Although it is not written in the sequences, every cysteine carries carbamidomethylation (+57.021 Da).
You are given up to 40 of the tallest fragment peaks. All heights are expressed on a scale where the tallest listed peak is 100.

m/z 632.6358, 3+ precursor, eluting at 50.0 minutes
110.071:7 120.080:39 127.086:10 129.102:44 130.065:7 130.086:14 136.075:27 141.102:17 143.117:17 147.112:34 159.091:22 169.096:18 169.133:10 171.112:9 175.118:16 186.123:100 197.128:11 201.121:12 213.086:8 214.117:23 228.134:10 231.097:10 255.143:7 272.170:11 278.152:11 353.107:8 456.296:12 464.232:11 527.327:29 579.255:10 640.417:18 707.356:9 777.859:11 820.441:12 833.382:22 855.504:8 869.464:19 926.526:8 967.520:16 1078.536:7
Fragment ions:
mz,ion
120.080,immonium F
129.102,y(1)-H2O
130.086,y(1)-NH3
147.112,y(1)
159.091,immonium W
186.123,a(2)
214.117,b(2)
228.134,int(VQ)
278.152,y(2)
464.232,y(3)
579.255,y(4)
707.356,y(5)
777.859,y(13)(2+)
820.441,y(6)
833.382,y(14)-NH3(2+)
967.520,y(7)
1078.536,y(8)-NH3
Match: NVQGDSAEQFLKDWMK
Confidence: 99%
PTMs: none; Calculated monoisotopic mass: 1894.8883 Da; Intensity explained: 57%; Backbone bonds with an ion: 9 of 15

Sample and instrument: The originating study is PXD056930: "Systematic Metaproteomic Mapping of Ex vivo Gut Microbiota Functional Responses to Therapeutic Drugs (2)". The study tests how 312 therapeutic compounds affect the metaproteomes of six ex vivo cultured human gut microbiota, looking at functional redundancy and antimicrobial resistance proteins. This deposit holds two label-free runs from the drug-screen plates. Sample details: organism: human gut metagenome; material: feces (ex vivo cultured gut microbiota). Peptides were generated by digestion with trypsin. Measured on Orbitrap Exploris 480 (HCD).